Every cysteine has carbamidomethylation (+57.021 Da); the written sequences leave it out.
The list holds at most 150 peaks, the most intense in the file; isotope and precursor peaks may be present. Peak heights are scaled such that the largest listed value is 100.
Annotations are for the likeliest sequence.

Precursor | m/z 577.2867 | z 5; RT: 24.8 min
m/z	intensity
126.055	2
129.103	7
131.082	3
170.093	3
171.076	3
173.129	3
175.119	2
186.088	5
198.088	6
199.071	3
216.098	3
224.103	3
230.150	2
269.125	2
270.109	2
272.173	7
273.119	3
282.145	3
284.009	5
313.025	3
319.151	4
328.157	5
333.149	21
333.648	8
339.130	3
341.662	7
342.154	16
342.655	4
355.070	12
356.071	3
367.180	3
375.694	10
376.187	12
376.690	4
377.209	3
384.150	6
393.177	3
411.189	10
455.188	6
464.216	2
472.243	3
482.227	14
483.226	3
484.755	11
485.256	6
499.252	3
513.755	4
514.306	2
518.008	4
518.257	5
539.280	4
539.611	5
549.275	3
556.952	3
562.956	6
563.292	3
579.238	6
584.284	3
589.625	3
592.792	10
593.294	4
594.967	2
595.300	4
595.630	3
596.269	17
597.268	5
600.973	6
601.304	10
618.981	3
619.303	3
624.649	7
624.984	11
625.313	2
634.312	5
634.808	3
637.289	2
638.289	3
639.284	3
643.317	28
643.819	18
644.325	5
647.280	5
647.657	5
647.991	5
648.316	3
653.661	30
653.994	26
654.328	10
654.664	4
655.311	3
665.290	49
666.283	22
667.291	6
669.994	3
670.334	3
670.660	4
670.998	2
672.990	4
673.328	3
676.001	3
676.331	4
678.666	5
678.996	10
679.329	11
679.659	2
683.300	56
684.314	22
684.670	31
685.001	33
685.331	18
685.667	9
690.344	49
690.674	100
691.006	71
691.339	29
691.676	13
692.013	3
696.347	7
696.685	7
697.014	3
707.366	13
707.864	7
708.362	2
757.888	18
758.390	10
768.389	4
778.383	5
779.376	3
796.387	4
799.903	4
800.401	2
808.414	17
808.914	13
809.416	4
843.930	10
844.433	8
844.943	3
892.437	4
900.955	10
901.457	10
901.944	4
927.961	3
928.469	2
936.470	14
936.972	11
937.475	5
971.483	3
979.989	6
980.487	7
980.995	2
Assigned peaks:
- y1+ +R, 175.119
- y2+ +P, 272.173
- y6++, 377.209
- y8++ +TN, 484.755
- y9++ +E, 549.275
- y10++ +S, 592.792
- y11++ +T, 643.317
- y12++ +K, 707.366
- y13++ +T, 757.888
- y14++ +T, 808.414
- y14+++, 539.280
- y15++ +A, 843.930
- y15+++, 562.956
- y16++ +N, 900.955
- y16+++, 600.973
- y17++ +A, 936.470
- y17+++, 624.649
- y18++ +S, 979.989
- y18+++, 653.661
- y19+++ +Q, 696.347
- b3+ +PPS, 282.145
- b4+ +E, 411.189
- b5+ +A, 482.227
- b6+ +N, 596.269
- b7+ +S, 683.300
- b8+ +I, 796.387
- y10-NH3++, 584.284
- y11-H2O++, 634.312
- y14-NH3++, 799.903
- y16-NH3++, 892.437
- y17-NH3++, 927.961
- y18-NH3++, 971.483
- b4-H2O+, 393.177
- b5-H2O+, 464.216
- b6-NH3+, 579.238
- b7-H2O+, 665.290
- b8-H2O+, 778.383
- a7+, 655.311
- a8+, 768.389
- internal AN, 186.088
- internal QS-H2O, 198.088
- internal QS, 216.098
- internal TK, 230.150
- internal ANS, 273.119
- b5+ isotope, 483.226
- y8++ isotope, 485.256
- y14+++ isotope, 539.611
- y15+++ isotope, 563.292
- y10++ isotope, 593.294
- b6+ isotope, 597.268
- y16+++ isotope, 601.304
- y17+++ isotope, 624.984
- y17+++ 2nd isotope, 625.313
- y11-H2O++ isotope, 634.808
- y11++ isotope, 643.819
- y11++ 2nd isotope, 644.325
- y18+++ isotope, 653.994
- y18+++ 2nd isotope, 654.328
- y18+++ 3rd isotope, 654.664
- y19+++ isotope, 696.685
- y19+++ 2nd isotope, 697.014
- y12++ isotope, 707.864
- y12++ 2nd isotope, 708.362
- y13++ isotope, 758.390
- y14-NH3++ isotope, 800.401
- y14++ isotope, 808.914
- y14++ 2nd isotope, 809.416
- y15++ isotope, 844.433
- y16++ isotope, 901.457
- y17-NH3++ isotope, 928.469
- y17++ isotope, 936.972
- y17++ 2nd isotope, 937.475
- y18++ isotope, 980.487
- y18++ 2nd isotope, 980.995
Hits:
* PPSEANSIQSANATTKTSETNHTSRPR: very high
Molecular formula: C116H192N40O46
Calculated mass: 2881.3914 Da
Protein: RING1 and YY1-binding protein (RYBP, Q8N488)
Location: 121-147
Precursor neutral mass: 2881.397 Da

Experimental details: Source species: Homo sapiens. Tandem mass spectra were obtained by HCD.